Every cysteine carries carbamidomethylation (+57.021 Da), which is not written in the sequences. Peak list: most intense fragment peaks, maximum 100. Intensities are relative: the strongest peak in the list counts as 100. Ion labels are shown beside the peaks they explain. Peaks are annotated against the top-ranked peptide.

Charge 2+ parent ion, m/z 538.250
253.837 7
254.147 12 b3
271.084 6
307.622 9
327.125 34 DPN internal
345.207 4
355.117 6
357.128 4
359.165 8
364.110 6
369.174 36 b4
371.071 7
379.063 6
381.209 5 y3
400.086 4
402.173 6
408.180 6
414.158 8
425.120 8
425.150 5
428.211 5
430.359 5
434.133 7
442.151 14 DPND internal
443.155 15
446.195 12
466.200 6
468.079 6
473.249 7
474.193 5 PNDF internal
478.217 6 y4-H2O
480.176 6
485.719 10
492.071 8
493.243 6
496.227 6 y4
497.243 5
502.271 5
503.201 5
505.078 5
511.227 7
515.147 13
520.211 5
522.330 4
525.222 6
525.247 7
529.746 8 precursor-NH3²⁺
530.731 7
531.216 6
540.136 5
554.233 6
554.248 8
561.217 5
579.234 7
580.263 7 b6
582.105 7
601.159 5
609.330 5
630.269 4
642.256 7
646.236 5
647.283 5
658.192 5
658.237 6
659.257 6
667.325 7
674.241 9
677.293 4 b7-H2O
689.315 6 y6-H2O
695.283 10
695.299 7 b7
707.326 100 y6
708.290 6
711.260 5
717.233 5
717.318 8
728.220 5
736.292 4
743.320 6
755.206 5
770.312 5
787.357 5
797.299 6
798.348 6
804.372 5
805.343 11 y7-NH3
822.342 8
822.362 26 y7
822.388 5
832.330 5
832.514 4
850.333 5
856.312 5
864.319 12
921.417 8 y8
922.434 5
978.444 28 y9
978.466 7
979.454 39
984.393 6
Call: PGVDPNDFSK (0.99)
Formula: C47H70N12O17 | Theoretical neutral mass: 1074.4982 Da | Matched intensity: 37% | Cleavages seen: 6 of 9 | Observed mass: 1074.485 Da | Order taken from the database: P5-N6, F8-K10

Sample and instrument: The sample: organism: Macaca fascicularis; material: sperm. Digestion enzyme: trypsin. Analysis was carried out on timsTOF Pro.